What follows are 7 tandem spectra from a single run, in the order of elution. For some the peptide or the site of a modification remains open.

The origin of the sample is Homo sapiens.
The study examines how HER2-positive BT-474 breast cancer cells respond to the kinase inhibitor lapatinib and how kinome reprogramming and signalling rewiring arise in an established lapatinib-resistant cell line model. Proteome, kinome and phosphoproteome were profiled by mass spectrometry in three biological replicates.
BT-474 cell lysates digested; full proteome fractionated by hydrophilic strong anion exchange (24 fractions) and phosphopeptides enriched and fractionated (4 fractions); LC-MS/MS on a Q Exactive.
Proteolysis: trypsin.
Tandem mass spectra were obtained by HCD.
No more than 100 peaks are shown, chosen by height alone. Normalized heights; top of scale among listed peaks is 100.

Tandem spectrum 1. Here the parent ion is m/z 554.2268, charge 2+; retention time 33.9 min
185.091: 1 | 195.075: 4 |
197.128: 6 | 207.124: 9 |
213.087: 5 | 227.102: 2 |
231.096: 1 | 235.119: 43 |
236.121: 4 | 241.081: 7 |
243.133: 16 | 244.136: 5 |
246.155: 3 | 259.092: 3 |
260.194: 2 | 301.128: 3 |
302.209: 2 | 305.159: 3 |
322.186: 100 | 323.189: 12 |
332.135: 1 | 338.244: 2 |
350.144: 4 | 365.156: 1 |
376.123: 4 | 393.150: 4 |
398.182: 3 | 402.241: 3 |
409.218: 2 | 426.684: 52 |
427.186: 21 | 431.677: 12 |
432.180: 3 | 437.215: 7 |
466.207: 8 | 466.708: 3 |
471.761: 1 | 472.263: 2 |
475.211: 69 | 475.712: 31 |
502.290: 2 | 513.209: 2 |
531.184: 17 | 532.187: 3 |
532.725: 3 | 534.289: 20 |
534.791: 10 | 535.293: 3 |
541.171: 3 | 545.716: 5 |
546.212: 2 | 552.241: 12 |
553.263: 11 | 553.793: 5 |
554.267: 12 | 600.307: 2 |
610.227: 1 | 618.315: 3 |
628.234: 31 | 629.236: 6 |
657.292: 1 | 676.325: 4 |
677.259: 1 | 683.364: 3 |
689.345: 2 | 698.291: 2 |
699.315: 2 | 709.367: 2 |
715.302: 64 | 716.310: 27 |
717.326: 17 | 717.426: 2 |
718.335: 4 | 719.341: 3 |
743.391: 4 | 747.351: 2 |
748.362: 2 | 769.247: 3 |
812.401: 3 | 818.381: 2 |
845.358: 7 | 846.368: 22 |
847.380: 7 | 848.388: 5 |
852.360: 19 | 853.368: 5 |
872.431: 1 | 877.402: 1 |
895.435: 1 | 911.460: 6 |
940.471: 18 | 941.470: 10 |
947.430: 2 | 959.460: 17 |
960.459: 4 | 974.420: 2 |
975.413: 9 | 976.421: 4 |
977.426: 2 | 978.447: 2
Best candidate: (carb)-DPHYDDFR
Est. probability: 0.99
Alternatives: none close
Formula: C48H62N14O17; Monoisotopic mass: 1106.4417 Da; Share of listed intensity explained: 62%; From protein: Lipolysis-stimulated lipoprotein receptor (LSR, Q86X29); Protein positions: 548-555
Fragment ions: 322.186 = y2, 475.211 = y7++, 715.302 = y5, 426.684 = y6++, 235.119 = int PH, 475.712 = y7++ M+1, 628.234 = int PHYDD, 716.310 = y5 M+1, 427.186 = y6++ M+1, 852.360 = y6, 531.184 = int HYDD, 552.241 = y4, 323.189 = y2 M+1, 207.124 = int PH-CO, 466.207 = y7-H2O++, 437.215 = y3, 629.236 = int PHYDD M+1, 853.368 = y6 M+1, 545.716 = precursor-NH3++, 393.150 = b3, 236.121 = int PH M+1, 301.128 = int HY, 305.159 = y2-NH3, 466.708 = y7-H2O++ M+1, 532.187 = int HYDD M+1, 398.182 = int PHY, 513.209 = int PHYD, 365.156 = a3

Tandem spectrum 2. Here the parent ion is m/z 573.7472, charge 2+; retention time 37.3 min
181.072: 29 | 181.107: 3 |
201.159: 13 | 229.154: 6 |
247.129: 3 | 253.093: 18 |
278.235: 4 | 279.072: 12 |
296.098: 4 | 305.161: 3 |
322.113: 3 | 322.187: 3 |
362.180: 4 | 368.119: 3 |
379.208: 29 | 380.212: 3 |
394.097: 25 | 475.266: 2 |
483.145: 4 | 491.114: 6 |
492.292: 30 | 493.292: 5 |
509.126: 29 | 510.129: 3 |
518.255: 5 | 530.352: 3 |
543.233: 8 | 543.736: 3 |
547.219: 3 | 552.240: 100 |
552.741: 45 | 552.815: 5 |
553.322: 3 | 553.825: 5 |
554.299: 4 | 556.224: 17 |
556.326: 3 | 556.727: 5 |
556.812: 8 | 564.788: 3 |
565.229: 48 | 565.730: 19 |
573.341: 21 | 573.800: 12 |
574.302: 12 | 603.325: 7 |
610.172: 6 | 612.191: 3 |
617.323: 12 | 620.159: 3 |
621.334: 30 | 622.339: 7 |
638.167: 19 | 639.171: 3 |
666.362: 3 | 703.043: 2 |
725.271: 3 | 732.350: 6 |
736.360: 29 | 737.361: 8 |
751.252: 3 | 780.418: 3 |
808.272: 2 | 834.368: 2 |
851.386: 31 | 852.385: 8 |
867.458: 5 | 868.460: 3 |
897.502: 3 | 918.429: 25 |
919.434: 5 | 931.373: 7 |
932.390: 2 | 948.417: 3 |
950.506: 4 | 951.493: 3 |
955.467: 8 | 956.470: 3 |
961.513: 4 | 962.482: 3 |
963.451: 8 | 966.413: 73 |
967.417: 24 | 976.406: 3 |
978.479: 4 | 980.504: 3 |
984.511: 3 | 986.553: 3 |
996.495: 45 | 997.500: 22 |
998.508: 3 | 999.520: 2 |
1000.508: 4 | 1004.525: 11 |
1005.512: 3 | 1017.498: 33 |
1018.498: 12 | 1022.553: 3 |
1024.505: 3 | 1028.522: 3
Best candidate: (carb)-HDDDELGFR
Est. probability: 0.99
Alternatives: none close
Formula: C47H67N15O19; Monoisotopic mass: 1145.4738 Da; Share of listed intensity explained: 36%; From protein: Small G protein signaling modulator 3 (SGSM3, Q96HU1); Protein positions: 494-502
Fragment ions: 966.413 = y8, 565.229 = precursor-NH3++, 851.386 = y7, 621.334 = y5, 492.292 = y4, 379.208 = y3, 181.072 = b1, 736.360 = y6, 967.417 = y8 M+1, 565.730 = precursor-NH3++ M+1, 852.385 = y7 M+1, 737.361 = y6 M+1, 622.339 = y5 M+1, 603.325 = y5-H2O, 493.292 = y4 M+1, 362.180 = y3-NH3, 296.098 = b2, 305.161 = y2-NH3, 322.187 = y2, 380.212 = y3 M+1, 475.266 = y4-NH3, 834.368 = y7-NH3

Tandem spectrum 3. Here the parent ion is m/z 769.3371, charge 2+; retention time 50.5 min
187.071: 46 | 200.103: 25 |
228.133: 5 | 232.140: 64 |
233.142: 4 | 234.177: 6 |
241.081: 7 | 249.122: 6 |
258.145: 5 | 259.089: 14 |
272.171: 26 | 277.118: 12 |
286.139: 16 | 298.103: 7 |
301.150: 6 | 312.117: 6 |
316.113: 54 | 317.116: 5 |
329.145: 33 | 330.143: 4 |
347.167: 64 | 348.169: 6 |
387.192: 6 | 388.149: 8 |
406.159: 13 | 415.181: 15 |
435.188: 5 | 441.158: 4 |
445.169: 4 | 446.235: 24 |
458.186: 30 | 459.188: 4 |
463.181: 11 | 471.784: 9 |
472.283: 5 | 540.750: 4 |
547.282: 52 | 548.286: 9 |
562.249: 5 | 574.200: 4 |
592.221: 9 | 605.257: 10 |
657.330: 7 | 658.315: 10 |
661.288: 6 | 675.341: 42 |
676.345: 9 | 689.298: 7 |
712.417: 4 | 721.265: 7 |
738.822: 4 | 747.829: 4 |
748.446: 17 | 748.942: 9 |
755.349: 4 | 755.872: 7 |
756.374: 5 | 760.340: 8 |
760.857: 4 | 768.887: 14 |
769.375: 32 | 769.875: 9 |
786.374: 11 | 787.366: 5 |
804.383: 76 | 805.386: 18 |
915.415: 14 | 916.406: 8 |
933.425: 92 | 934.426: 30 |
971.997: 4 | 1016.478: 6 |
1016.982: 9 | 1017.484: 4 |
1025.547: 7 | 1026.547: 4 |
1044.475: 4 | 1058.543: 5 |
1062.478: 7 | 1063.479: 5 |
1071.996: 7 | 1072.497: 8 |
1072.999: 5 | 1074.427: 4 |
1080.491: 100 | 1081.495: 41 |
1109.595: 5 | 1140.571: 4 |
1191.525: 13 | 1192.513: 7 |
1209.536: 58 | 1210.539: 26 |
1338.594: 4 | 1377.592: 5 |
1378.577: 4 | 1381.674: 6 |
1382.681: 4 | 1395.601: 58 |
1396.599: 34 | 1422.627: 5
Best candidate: (carb)-VGEEFEEQTVDGR
Est. probability: 0.99
Alternatives: none close
Formula: C63H96N18O27; Monoisotopic mass: 1536.6692 Da; Share of listed intensity explained: 76%; From protein: Cellular retinoic acid-binding protein 2 (CRABP2, P29373); Protein positions: 68-80
Fragment ions: 1080.491 = y9, 933.425 = y8, 804.383 = y7, 347.167 = y3, 232.140 = y2, 1395.601 = y12, 1209.536 = y10, 316.113 = int GEE, 547.282 = y5, 187.071 = int GE, 675.341 = y6, 1081.495 = y9 M+1, 1396.599 = y12 M+1, 329.145 = b3, 458.186 = b4, 934.426 = y8 M+1, 1210.539 = y10 M+1, 200.103 = b2, 446.235 = y4, 805.386 = y7 M+1, 915.415 = y8-H2O, 406.159 = int EEF, 277.118 = int EF, 463.181 = int GEEF, 786.374 = y7-H2O, 658.315 = y6-NH3, 605.257 = b5, 548.286 = y5 M+1, 676.345 = y6 M+1, 760.340 = precursor-H2O++, 388.149 = int EEF-H2O, 916.406 = y8-NH3, 657.330 = y6-H2O, 1192.513 = y10-NH3, 689.298 = y12-H2O++, 1062.478 = y9-H2O, 298.103 = int GEE-H2O, 301.150 = a3, 348.169 = y3 M+1, 249.122 = int EF-CO, 1063.479 = y9-H2O M+1, 317.116 = int GEE M+1, 1377.592 = y12-H2O, 540.750 = y9++, 330.143 = y3-NH3, 1378.577 = y12-NH3, 459.188 = b4 M+1, 1074.427 = b9-H2O, 233.142 = y2 M+1

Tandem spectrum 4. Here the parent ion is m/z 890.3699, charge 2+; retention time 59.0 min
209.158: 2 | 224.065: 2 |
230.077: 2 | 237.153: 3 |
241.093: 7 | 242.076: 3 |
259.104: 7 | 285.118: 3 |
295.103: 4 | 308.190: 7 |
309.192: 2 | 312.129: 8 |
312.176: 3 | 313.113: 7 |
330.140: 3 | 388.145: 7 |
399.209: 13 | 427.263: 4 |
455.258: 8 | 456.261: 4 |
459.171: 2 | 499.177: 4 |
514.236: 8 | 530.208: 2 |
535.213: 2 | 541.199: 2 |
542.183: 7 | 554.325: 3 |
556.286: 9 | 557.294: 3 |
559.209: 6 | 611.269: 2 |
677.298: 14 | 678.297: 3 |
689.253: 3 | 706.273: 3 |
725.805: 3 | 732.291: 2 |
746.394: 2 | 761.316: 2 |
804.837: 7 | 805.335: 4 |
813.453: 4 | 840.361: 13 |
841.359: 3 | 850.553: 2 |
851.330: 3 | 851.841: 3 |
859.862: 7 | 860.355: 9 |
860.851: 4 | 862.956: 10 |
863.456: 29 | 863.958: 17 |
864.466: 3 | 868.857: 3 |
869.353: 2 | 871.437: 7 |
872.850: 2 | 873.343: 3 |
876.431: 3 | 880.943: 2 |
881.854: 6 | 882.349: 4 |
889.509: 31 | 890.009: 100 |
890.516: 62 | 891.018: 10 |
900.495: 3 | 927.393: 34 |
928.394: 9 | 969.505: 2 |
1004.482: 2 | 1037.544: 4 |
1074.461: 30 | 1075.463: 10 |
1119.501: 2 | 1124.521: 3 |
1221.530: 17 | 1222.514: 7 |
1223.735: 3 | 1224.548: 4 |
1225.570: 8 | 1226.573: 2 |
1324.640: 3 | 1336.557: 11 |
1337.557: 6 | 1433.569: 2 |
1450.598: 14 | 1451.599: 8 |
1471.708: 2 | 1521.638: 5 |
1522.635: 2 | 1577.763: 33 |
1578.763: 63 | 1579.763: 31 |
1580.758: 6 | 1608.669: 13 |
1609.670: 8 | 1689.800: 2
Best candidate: (carb)-QSANDFFSYYDSHR
Est. probability: 0.99
Alternatives: none close
Formula: C78H102N22O27; Monoisotopic mass: 1778.7285 Da; Share of listed intensity explained: 36%; From protein: Nuclear pore complex protein Nup205 (NUP205, Q92621); Protein positions: 1821-1834
Fragment ions: 927.393 = y7, 1074.461 = y8, 1221.530 = y9, 677.298 = y5, 1450.598 = y11, 840.361 = y6, 399.209 = y3, 1608.669 = y13, 1336.557 = y10, 1075.463 = y8 M+1, 928.394 = y7 M+1, 514.236 = y4, 312.129 = b3-H2O, 1609.670 = y13 M+1, 1451.599 = y11 M+1, 241.093 = b2-H2O, 542.183 = b5-NH3, 804.837 = y13++, 388.145 = int SAND, 313.113 = b3-NH3, 259.104 = b2, 559.209 = b5, 881.854 = precursor-NH3++, 1337.557 = y10 M+1, 1521.638 = y12, 805.335 = y13++ M+1, 882.349 = precursor-NH3++ M+1, 678.297 = y5 M+1, 242.076 = b2-NH3, 725.805 = y11++, 841.359 = y6 M+1, 312.176 = y2, 689.253 = b6-NH3, 330.140 = b3, 706.273 = b6, 1433.569 = y11-NH3, 1522.635 = y12 M+1, 611.269 = y9++, 761.316 = y12++, 230.077 = int ND, 541.199 = b5-H2O

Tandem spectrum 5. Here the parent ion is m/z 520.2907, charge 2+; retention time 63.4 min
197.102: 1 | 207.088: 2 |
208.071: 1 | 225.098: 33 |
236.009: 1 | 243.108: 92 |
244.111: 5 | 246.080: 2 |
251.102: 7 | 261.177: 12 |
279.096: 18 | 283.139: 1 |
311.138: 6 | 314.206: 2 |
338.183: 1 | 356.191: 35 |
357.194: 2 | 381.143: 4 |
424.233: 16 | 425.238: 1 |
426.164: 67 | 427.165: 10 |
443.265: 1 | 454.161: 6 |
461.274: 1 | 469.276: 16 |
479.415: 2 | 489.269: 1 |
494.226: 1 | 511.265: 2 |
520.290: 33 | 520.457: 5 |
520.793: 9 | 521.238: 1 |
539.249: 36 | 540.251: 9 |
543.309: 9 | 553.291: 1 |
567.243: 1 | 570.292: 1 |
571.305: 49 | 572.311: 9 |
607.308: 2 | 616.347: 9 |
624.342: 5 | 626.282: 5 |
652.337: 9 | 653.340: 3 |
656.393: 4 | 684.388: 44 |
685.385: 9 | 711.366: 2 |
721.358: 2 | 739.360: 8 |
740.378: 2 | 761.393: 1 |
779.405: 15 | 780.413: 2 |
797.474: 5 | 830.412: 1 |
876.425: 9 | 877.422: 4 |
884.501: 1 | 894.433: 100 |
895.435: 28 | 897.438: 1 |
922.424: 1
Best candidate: (ac)-ISLLFYNK
Est. probability: 0.55
Alternatives: none close
Fragment ions: 884.501 = y7

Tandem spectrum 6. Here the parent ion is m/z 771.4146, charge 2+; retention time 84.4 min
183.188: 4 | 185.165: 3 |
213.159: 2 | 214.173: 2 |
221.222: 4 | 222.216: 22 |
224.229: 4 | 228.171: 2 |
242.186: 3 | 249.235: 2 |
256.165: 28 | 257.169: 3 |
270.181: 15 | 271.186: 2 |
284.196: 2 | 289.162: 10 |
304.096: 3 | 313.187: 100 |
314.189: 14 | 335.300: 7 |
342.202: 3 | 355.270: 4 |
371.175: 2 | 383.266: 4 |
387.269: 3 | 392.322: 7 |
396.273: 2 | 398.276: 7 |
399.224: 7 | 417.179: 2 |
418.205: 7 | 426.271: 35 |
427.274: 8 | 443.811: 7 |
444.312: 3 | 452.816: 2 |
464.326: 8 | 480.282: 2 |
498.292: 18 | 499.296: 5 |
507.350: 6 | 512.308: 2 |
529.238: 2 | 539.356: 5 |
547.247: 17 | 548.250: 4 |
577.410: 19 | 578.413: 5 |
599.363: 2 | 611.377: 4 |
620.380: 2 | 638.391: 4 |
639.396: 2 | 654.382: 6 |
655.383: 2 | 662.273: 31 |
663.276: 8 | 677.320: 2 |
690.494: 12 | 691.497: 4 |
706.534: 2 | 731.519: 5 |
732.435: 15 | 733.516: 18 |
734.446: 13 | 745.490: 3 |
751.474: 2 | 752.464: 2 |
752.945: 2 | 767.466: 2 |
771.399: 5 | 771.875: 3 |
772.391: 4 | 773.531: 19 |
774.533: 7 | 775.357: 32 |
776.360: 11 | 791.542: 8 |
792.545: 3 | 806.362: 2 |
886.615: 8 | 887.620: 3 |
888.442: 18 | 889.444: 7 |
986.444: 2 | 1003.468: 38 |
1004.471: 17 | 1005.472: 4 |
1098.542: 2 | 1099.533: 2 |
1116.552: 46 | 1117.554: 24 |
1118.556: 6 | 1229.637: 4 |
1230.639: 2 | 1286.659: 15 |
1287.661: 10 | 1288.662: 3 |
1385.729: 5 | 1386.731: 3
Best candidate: (carb)-LVGILDILDEENR
Est. probability: 0.99
Alternatives: none close
Formula: C66H112N18O24; Monoisotopic mass: 1540.8097 Da; Share of listed intensity explained: 65%; From protein: Unconventional myosin-VI (MYO6, Q9UM54); Protein positions: 522-534
Fragment ions: 313.187 = b3, 1116.552 = y9, 1003.468 = y8, 426.271 = b4, 775.357 = y6, 662.273 = y5, 256.165 = b2, 1117.554 = y9 M+1, 888.442 = y7, 1004.471 = y8 M+1, 547.247 = y4, 1286.659 = y11, 270.181 = int VGI, 314.189 = b3 M+1, 776.360 = y6 M+1, 289.162 = y2, 1287.661 = y11 M+1, 663.276 = y5 M+1, 427.274 = b4 M+1, 399.224 = int GILD, 889.444 = y7 M+1, 398.276 = a4, 418.205 = y3, 654.382 = b6, 1118.556 = y9 M+2, 539.356 = b5, 1385.729 = y12, 383.266 = int VGIL, 1229.637 = y10, 1005.472 = y8 M+2, 548.250 = y4 M+1, 257.169 = b2 M+1, 342.202 = int ILD, 1386.731 = y12 M+1, 1288.662 = y11 M+2, 284.196 = int GIL, 228.171 = a2, 529.238 = y4-H2O, 1230.639 = y10 M+1, 655.383 = b6 M+1, 986.444 = y8-NH3, 1099.533 = y9-NH3, 271.186 = int VGI M+1, 767.466 = b7, 1098.542 = y9-H2O

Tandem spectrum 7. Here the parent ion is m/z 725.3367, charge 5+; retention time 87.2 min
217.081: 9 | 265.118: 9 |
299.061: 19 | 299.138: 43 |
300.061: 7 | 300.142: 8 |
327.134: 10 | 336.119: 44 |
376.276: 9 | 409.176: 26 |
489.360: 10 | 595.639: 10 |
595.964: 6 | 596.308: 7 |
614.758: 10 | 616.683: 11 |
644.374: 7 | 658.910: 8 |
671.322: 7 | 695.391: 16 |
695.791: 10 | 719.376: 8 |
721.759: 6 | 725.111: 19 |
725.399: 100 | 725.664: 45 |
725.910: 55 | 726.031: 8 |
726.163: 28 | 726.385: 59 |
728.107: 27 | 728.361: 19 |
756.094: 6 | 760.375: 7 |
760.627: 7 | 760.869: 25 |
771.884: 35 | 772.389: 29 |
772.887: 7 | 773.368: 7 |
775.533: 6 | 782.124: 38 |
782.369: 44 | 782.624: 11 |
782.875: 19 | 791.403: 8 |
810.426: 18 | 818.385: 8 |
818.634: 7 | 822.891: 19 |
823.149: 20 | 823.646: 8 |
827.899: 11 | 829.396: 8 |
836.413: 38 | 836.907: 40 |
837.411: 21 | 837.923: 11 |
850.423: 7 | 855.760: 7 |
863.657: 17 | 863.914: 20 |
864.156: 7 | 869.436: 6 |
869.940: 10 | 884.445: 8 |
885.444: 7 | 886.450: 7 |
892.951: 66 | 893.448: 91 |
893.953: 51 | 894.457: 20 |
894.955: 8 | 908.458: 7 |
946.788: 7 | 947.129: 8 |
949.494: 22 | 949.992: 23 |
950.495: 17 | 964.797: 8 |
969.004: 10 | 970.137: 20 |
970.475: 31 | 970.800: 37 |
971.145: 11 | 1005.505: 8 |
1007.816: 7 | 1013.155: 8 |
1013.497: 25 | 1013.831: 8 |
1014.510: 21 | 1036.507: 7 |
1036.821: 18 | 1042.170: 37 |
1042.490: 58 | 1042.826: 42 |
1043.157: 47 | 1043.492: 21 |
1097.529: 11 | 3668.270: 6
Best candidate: (carb)-EYYSEADASHC(cam)IQQILESVNHC(cam)HLNGIVHR
Est. probability: 0.90
Alternatives: none close
Formula: C153H232N48O51S2; Monoisotopic mass: 3621.6477 Da; Share of listed intensity explained: 35%; From protein: Calcium/calmodulin-dependent protein kinase type II subunit delta (CAMK2D, Q13557); Protein positions: 106-135
Fragment ions: 893.448 = y15++ M+1, 892.951 = y15++, 893.953 = y15++ M+2, 336.119 = b2, 836.907 = y14++ M+1, 836.413 = y14++, 1042.170 = y27+++, 771.884 = y13++, 970.475 = y25+++ M+1, 772.389 = y13++ M+1, 1013.497 = y26+++ M+1, 949.992 = y16++ M+1, 949.494 = y16++, 837.411 = y14++ M+2, 894.457 = y15++ M+3, 970.137 = y25+++, 728.361 = y12++, 950.495 = y16++ M+2, 695.391 = y6, 827.899 = y14-NH3++, 595.639 = y15+++, 1013.155 = y26+++, 1013.831 = y26+++ M+2, 884.445 = y22+++, 772.887 = y13++ M+2